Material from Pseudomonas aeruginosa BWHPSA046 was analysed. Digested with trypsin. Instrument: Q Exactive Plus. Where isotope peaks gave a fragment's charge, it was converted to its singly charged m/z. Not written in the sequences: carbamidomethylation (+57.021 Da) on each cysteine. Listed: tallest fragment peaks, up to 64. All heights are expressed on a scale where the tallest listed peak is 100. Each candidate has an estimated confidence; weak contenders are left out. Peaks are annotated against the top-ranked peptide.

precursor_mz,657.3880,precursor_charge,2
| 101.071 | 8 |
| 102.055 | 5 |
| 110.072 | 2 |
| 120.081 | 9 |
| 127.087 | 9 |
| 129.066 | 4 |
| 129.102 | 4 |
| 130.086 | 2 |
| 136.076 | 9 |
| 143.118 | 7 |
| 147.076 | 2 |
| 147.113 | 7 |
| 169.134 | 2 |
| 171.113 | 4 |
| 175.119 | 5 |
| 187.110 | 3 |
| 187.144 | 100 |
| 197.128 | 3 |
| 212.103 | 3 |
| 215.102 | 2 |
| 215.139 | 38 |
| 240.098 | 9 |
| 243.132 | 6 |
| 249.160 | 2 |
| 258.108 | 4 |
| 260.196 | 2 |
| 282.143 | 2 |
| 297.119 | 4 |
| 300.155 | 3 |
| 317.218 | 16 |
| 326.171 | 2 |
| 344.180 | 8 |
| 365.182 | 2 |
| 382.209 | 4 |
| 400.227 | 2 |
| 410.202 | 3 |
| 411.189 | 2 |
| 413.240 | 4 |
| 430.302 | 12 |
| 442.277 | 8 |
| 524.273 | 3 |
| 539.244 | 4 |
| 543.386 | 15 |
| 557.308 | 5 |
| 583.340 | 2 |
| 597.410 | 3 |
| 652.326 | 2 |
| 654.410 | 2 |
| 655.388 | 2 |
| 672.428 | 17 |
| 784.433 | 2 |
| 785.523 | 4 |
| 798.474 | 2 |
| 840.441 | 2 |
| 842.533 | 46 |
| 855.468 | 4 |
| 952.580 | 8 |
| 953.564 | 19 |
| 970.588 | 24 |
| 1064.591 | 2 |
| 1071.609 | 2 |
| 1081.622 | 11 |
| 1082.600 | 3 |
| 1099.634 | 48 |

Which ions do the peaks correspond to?
Q immonium (101.07), E immonium (102.06), y1-H2O (129.10), y1-NH3 (130.09), internal GL-CO (143.12), y1 (147.11), internal GL (171.11), a2 (187.14), b2-H2O (197.13), b2 (215.14), internal EQ-H2O (240.10), internal LE (243.13), internal EQ (258.11), y2 (260.20), internal GLE-H2O (282.14), internal GLE (300.16), y3 (317.22), b3-H2O (326.17), b3 (344.18), internal GLEL (413.24), y4 (430.30), y5 (543.39), y6 (672.43), y8 (842.53), y9-H2O (952.58), y9-NH3 (953.56), y9 (970.59), y10-H2O (1081.62), y10-NH3 (1082.60), y10 (1099.63)

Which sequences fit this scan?
TLEQGLELLGLK
Reliability: 99%